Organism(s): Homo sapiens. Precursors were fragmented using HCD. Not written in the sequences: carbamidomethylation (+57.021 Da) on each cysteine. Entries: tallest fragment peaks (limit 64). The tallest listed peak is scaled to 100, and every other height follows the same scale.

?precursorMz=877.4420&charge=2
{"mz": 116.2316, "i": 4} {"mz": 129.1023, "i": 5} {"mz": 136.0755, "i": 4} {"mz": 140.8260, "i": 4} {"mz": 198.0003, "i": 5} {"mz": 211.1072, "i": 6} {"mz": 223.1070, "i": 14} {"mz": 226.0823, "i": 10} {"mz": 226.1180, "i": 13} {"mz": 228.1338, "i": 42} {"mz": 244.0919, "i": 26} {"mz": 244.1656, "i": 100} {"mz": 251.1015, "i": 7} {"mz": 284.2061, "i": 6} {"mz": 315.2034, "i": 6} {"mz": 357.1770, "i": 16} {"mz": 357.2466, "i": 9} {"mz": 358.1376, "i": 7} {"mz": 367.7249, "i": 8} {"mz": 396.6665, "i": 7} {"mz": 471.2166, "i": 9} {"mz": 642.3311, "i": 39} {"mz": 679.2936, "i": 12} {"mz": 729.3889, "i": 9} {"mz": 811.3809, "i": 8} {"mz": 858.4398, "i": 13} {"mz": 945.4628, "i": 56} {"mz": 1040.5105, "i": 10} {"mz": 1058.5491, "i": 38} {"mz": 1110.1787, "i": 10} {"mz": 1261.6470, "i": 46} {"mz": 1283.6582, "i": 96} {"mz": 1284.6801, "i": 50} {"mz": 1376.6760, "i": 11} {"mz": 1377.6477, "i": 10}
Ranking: {"LNENPQLSEGWEIPK": 0.99}
Molecular formula: C78H120N20O26 | Calculated monoisotopic mass: 1752.8683 Da | Precursor error: +0.7 ppm | Protein: Zinc finger CCHC domain-containing protein 8 (ZCCHC8, Q6NZY4) | Protein positions: 188-202 | Measured neutral mass: 1752.869 Da | Order not fixed by the main ion series: L1-N2, P5-Q6, G10-E12, P14-K15
Fragment matches: y2 = 244.1656 | y3 = 357.2466 | y6 = 729.3889 | y7 = 858.4398 | y8 = 945.4628 | y9 = 1058.5491 | y11 = 1283.6582 | y11^2 = 642.3311 | b2 = 228.1338 | b3 = 357.1770 | b4 = 471.2166 | y1-H2O = 129.1023 | b2-NH3 = 211.1072 | b6-NH3 = 679.2936 | int NE-H2O = 226.0823 | int PQ = 226.1180 | int NE = 244.0919